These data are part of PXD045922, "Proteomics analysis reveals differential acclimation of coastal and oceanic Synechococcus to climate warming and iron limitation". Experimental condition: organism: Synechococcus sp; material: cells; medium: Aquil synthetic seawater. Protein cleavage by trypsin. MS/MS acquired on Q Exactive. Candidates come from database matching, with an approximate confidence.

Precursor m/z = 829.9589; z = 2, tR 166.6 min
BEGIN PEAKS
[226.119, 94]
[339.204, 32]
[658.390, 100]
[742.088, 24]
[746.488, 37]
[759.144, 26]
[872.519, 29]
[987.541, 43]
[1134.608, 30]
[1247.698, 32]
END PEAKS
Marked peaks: 658.390 (y_6), 872.519 (y_8 +TL), 987.541 (y_9 +D), 1134.608 (y_10 +F), 1247.698 (y_11 +L), 226.119 (internal PQ), 339.204 (internal PQL)
Proposed sequence: VSPQLFDTLPLSSVR
Match confidence: very likely
Chemical formula: C75H123N19O23
Error: -0.4 ppm
Explained intensity: 81%
Bond coverage: 5 of 14
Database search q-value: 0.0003
Precursor neutral mass: 1657.903 Da
Order not shown by the fragments: V1-Q4, T8-L9, P10-R15